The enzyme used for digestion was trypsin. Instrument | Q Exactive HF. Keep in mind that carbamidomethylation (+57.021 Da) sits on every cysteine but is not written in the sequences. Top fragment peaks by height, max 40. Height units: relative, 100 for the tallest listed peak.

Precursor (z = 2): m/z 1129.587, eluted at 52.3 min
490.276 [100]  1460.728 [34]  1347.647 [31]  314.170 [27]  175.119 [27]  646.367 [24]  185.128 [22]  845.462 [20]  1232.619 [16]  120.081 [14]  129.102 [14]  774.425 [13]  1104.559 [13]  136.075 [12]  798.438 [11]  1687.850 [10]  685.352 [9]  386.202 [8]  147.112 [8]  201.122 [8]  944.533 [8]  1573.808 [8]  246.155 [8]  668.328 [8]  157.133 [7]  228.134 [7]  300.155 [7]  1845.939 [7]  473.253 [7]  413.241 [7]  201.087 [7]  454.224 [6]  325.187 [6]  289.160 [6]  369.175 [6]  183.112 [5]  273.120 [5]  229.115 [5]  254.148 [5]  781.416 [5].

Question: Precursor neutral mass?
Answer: First m/z − 1.00728, then × 2: 2257.159 Da.

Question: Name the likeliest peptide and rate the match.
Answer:
1. LAEVSANIIDQCVAQGVPFAR [secure]

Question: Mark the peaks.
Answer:
ion	m/z
imm F	120.081
a2	157.133
y1	175.119
b2	185.128
AE internal	201.087
NI internal	228.134
y2	246.155
GVP internal	254.148
SAN internal	273.120
AEV internal	300.155
b3	314.170
SANI internal	386.202
b4	413.241
y4-NH3	473.253
y4	490.276
y6	646.367
b7-NH3	668.328
b7	685.352
y7	774.425
b8	798.438
y8	845.462
y9	944.533
y10	1104.559
y11	1232.619
y12	1347.647
y13	1460.728
y14	1573.808
y15	1687.850
y17	1845.939